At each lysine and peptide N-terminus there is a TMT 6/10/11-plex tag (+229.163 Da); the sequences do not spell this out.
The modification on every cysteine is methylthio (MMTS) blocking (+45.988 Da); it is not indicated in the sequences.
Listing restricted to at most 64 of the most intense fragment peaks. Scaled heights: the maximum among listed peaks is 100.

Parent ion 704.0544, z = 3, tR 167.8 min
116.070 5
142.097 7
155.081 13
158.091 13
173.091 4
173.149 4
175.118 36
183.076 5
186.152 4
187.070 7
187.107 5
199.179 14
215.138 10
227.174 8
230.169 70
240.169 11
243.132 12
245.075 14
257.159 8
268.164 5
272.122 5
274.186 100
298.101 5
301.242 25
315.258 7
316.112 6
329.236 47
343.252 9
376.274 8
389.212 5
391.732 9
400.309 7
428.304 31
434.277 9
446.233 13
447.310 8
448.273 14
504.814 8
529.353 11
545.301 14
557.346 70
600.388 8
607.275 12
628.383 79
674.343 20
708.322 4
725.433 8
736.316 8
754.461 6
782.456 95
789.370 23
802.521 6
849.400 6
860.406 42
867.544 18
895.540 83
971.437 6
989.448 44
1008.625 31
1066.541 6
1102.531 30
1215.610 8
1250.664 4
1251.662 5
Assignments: y2 = 274.19; b6 = 782.46; b7 = 895.54; b4 = 628.38; whole tag = 230.17; b3 = 557.35; b1 = 329.24; y9 = 989.45; y8 = 860.41; y1 = 175.12; b8 = 1008.63; b2 = 428.30; y10 = 1102.53; a1 = 301.24; y7 = 789.37; y6 = 674.34; a7 = 867.54; internal DE = 245.08; y5 = 545.30; internal II-CO = 199.18; y4 = 446.23; y1-NH3 = 158.09; internal PG = 155.08; internal IE = 243.13; a3 = 529.35; internal IE-CO = 215.14; y2-NH3 = 257.16; a4 = 600.39; internal II = 227.17; y11 = 1215.61; b5 = 725.43; a2 = 400.31; internal AD = 187.07; y9-H2O = 971.44; a6 = 754.46; internal EAD = 316.11; y3 = 389.21; internal EAD-H2O = 298.10; internal PGI = 268.16; internal VGD = 272.12
Likeliest peptide: VVEAPGIIIEADEVGDVR
Chance of being right: 0.99
Formula: C90[13C]4H157N22[15N]O31 | Monoisotopic mass: 2109.1520 Da | Error: -5.1 ppm | Bonds covered: 17 of 17 | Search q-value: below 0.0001 | Measured neutral mass: 2109.141 Da | Order taken from the database: none

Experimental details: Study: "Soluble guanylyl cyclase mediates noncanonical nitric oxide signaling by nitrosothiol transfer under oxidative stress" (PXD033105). The study's record names Mus musculus and Rattus norvegicus. The protein sample was treated with trypsin for digestion. Acquired on Q Exactive HF.